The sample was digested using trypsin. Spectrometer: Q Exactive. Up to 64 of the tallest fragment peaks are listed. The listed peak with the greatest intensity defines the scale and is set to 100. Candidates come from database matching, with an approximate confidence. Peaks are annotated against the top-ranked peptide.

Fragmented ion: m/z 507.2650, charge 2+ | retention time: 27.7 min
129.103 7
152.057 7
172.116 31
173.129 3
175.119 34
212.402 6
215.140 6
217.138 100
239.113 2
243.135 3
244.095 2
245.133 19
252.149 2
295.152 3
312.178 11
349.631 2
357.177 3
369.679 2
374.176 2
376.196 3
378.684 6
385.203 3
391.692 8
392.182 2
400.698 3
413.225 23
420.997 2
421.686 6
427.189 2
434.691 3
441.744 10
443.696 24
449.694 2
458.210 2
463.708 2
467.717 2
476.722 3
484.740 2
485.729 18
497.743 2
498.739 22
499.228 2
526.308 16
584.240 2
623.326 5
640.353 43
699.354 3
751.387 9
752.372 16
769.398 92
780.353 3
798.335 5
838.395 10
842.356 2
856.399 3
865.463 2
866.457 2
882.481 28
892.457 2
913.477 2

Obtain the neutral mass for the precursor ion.
Result 1012.515 Da; calc: (m/z − 1.00728) × 2.

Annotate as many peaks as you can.
y1 = 175.119, y2 = 312.178, y3 = 413.225, y4 = 526.308, y5 = 640.353, y6 = 769.398, y6^2 = 385.203, y7 = 882.481, y7^2 = 441.744, b2 = 245.133, b3 = 374.176, y2-NH3 = 295.152, y5-NH3 = 623.326, y6-H2O = 751.387, y6-NH3 = 752.372, y6-H2O^2 = 376.196, y7-NH3 = 865.463, a2 = 217.138, int LT = 215.140, int TH = 239.113, int LE = 243.135, int EN = 244.095, int LEN = 357.177

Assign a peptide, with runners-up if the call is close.
MLENLTHR (confidence 99%)

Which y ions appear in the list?
y1, y2, y3, y4, y5, y6 and y7.